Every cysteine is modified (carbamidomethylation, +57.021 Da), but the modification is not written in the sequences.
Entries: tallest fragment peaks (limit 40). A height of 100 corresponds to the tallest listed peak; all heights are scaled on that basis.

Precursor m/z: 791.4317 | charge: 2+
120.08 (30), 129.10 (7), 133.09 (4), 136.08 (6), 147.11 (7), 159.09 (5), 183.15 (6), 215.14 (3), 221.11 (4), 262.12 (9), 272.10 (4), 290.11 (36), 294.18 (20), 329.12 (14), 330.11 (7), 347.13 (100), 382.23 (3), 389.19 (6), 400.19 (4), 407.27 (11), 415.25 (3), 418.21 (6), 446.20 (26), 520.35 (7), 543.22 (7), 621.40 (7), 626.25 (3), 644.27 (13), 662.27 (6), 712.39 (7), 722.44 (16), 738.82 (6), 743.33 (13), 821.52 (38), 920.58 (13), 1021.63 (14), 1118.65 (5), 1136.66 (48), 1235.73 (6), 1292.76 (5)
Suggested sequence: (+27.99)-NFGVDTVVTTLIFK
Estimated probability: 85%
Also possible: n/a
Modified residues: formylation on the N-terminus
Molecular formula: C74H116N16O22
Theoretical neutral mass: 1580.8450 Da
Explained intensity: 89%
Order not fixed by the main ion series: N1-F2
Peak labels:
mz,ion
120.08,imm. F
129.10,y1-H2O
147.11,y1
215.14,internal TL
262.12,a2
290.11,b2
294.18,y2
329.12,b3-H2O
330.11,b3-NH3
347.13,b3
407.27,y3
415.25,internal VTTL
418.21,a4
446.20,b4
520.35,y4
543.22,b5-H2O
621.40,y5
644.27,b6-H2O
662.27,b6
722.44,y6
743.33,b7-H2O
821.52,y7
920.58,y8
1021.63,y9
1118.65,y10-H2O
1136.66,y10
1235.73,y11
1292.76,y12

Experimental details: The sample originates from Arabidopsis thaliana. Protein digestion was performed with trypsin. Spectrometer: Q Exactive HF. Fragment m/z values are singly charged equivalents where a charge could be assigned, and as recorded otherwise.